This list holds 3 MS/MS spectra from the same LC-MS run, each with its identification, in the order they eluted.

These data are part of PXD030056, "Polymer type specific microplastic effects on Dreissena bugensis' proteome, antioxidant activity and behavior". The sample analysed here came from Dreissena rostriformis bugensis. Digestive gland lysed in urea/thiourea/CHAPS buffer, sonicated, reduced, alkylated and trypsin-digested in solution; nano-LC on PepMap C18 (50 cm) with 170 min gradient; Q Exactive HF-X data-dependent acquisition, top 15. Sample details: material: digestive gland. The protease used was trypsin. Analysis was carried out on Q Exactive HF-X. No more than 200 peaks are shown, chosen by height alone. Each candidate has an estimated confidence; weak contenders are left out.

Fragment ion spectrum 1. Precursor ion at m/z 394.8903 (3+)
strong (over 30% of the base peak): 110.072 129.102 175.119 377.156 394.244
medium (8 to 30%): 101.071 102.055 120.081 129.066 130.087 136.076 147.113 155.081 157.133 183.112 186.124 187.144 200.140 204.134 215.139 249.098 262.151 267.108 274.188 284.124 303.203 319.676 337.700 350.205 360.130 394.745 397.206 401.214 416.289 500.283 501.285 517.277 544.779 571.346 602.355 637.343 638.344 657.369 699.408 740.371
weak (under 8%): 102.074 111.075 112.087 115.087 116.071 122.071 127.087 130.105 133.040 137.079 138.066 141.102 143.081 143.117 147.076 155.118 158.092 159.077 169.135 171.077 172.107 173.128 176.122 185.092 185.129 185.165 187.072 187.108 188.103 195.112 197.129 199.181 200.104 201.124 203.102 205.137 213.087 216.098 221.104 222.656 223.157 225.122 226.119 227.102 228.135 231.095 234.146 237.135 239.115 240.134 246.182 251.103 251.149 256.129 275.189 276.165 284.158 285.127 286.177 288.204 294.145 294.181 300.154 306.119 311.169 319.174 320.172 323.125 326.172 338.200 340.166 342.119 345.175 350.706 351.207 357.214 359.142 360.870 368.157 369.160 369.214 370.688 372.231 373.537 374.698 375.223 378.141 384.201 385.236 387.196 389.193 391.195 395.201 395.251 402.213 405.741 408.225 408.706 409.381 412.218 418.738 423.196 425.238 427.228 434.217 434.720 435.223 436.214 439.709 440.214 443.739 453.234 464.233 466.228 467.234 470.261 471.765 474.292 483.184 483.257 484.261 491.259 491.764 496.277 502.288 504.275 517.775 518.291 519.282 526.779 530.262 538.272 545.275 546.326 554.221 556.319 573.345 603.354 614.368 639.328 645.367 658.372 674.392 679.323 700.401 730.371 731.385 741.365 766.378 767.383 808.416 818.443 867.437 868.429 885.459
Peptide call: AKPGEPGELVGK isolated at M+1
Reliability: 0.99
Identified fragments:
147.113	y(1)
204.134	y(2)
303.203	y(3)
416.289	y(4)
602.355	y(6)
699.408	y(7)
350.205	y(7)++
885.459	y(9)
491.764	y(10)++
200.140	b(2)
483.257	b(5)
319.174	b(7)++
766.378	b(8)
129.102	y(1)-H2O
130.087	y(1)-NH3
186.124	y(2)-H2O
187.108	y(2)-NH3
286.177	y(3)-NH3
434.720	y(9)-NH3++
183.112	b(2)-NH3
466.228	b(5)-NH3
102.055	immonium E
130.105	y(1)-H2O 13C
205.137	y(2) 13C
319.676	b(7)++ 13C
350.706	y(7)++ 13C
351.207	y(7)++ 13C2
435.223	y(9)-NH3++ 13C
467.234	b(5)-NH3 13C
484.261	b(5) 13C
603.354	y(6) 13C
767.383	b(8) 13C

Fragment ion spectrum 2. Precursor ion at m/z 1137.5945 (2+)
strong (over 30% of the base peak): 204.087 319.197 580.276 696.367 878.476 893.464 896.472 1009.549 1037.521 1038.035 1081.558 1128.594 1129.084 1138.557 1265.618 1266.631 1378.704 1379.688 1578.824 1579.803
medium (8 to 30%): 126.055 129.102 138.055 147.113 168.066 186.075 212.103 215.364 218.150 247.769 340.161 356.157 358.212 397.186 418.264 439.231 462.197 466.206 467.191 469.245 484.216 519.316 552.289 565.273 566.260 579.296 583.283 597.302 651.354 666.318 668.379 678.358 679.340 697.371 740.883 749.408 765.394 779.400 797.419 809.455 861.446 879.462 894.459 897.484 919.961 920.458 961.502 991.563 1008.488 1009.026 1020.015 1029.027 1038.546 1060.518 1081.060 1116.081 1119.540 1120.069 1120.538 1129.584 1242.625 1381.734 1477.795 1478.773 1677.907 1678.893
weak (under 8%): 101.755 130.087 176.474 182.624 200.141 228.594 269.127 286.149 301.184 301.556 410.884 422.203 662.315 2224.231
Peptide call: ISGPNQVTVIKEDGSSEIVTAK isolated at M+2
Reliability: 0.90
Identified fragments:
147.113	y(1)
218.150	y(2)
319.197	y(3)
418.264	y(4)
469.245	b(5)
597.302	b(6)
696.367	b(7)
797.419	b(8)
896.472	b(9)
1009.549	b(10)
1381.734	b(13)
129.102	y(1)-H2O
130.087	y(1)-NH3
200.141	y(2)-H2O
301.184	y(3)-H2O
579.296	b(6)-H2O
580.276	b(6)-NH3
678.358	b(7)-H2O
679.340	b(7)-NH3
779.400	b(8)-H2O
878.476	b(9)-H2O
879.462	b(9)-NH3
991.563	b(10)-H2O
340.161	internal PNQ
356.157	internal SGPN
439.231	internal PNQV
697.371	b(7) 13C

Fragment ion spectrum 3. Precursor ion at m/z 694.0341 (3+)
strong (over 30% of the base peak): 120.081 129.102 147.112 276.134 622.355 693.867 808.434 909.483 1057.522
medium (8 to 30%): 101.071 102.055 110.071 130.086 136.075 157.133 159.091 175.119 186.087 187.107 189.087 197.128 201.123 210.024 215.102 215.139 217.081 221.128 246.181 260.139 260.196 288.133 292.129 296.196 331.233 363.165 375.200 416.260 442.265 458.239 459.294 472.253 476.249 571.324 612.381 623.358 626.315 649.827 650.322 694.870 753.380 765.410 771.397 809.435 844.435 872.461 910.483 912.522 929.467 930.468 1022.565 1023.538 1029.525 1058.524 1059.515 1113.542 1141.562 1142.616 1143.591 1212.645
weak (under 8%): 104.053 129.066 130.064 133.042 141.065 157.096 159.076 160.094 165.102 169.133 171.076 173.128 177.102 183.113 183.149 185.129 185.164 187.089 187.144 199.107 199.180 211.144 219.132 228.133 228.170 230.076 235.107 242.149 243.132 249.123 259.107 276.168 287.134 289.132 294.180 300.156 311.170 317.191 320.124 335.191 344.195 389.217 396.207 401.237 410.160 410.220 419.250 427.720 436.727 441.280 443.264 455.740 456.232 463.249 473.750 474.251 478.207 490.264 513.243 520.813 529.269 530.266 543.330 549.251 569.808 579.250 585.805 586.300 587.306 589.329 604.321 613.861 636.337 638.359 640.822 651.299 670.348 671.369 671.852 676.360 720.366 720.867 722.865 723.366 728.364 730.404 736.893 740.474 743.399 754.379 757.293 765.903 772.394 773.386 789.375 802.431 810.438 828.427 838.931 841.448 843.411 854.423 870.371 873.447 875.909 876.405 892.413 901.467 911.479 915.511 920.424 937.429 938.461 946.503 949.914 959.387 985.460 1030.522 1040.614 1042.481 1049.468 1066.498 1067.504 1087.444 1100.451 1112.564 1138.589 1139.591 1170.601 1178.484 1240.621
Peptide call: SEVRPTTTGQLTWYQALK isolated at M+1
Reliability: 0.99
Identified fragments:
147.112	y(1)
260.196	y(2)
331.233	y(3)
459.294	y(4)
622.355	y(5)
808.434	y(6)
909.483	y(7)
1022.565	y(8)
604.321	y(10)++
217.081	b(2)
472.253	b(4)
670.348	b(6)
771.397	b(7)
436.727	b(8)++
929.467	b(9)
1057.522	b(10)
529.269	b(10)++
1170.601	b(11)
585.805	b(11)++
636.337	b(12)++
129.102	y(1)-H2O
130.086	y(1)-NH3
441.280	y(4)-H2O
442.265	y(4)-NH3
396.207	y(6)-NH3++
753.380	b(7)-H2O
854.423	b(8)-H2O
427.720	b(8)-H2O++
456.232	b(9)-H2O++
720.366	b(13)-H2O++
720.867	b(13)-NH3++
189.087	a(2)
743.399	a(7)
901.467	a(9)
1029.525	a(10)
1142.616	a(11)
287.134	internal TGQ
300.156	internal PTT
363.165	internal YQA
476.249	internal YQAL
478.207	internal WYQ
101.071	immonium Q
102.055	immonium E
136.075	immonium Y
159.091	immonium W
160.094	immonium W 13C
443.264	y(4)-NH3 13C
623.358	y(5) 13C
754.379	b(7)-H2O 13C
772.394	b(7) 13C
809.435	y(6) 13C
810.438	y(6) 13C2
910.483	y(7) 13C
911.479	y(7) 13C2
930.468	b(9) 13C
1030.522	a(10) 13C
1058.524	b(10) 13C